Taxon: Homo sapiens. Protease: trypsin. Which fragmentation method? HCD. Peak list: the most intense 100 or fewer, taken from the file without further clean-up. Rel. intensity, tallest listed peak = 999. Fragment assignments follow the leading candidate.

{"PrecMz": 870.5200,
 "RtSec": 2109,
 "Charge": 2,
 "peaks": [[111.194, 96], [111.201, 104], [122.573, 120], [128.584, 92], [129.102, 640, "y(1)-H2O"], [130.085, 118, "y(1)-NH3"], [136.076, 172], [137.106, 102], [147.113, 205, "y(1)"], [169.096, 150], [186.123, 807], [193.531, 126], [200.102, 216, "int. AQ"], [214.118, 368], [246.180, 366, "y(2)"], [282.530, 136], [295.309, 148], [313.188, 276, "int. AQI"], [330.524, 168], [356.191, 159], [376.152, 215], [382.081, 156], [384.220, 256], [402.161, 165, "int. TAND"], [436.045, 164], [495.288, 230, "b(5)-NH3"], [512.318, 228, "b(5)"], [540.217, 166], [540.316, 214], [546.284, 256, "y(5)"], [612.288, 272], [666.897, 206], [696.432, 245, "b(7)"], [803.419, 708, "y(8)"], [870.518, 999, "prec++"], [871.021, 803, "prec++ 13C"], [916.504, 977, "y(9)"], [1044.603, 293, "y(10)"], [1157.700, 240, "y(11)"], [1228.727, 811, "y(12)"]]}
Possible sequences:
  AKAQIALKLGVTANDVK | confident
Modified residues: none
Monoisotopic mass: 1739.0305 Da
Precursor mass error: -2.9 ppm
Species: Homo sapiens
Precursor neutral mass: 1739.025 Da
Residues whose order the peaks leave open: A1-I5, G10-T12, A13-D15